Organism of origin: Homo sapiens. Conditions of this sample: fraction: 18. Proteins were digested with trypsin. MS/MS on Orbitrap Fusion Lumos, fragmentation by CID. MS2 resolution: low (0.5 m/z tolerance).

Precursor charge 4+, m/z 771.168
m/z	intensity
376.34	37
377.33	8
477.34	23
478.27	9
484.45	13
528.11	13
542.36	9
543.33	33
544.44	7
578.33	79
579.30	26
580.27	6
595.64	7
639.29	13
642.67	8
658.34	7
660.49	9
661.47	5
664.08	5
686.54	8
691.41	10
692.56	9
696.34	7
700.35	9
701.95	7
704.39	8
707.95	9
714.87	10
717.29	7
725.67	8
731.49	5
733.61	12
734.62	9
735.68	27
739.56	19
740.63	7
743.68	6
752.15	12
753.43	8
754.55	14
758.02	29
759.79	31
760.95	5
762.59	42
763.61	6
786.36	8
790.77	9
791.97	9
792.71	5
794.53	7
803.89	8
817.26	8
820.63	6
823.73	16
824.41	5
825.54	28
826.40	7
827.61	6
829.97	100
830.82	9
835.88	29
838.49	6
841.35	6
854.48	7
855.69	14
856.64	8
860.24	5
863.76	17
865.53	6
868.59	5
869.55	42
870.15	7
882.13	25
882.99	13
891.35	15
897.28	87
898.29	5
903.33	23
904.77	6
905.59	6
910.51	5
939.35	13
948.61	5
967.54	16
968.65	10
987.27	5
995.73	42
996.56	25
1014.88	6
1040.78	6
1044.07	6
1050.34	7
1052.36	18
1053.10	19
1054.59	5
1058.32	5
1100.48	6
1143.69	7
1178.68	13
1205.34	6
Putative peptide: (tmt)-ISIPVDISDSDM(ox)MLNIINSSITTK(tmt) (75%); alternatively (tmt)-ISIPVDISDSDMM(ox)LNIINSSITTK(tmt) (25%)
Protein match: T-complex protein 1 subunit gamma (CCT3, P49368)
Residues: 140-163
Organism: Homo sapiens
Measured neutral mass: 3080.643 Da
Annotated peaks (best match): 376.34 is y1, 377.33 is y1 13C, 477.34 is y2, 478.27 is y2 13C, 543.33 is b3, 544.44 is b3 13C, 578.33 is y3, 579.30 is y3 13C, 660.49 is y10^2, 691.41 is y4, 739.56 is b5, 740.63 is b5 13C, 759.79 is b12^2, 825.54 is b13^2, 854.48 is b6, 865.53 is y6, 882.13 is b14^2, 967.54 is b7, 968.65 is b7 13C, 995.73 is b16^2, 1052.36 is b17^2, 1054.59 is b8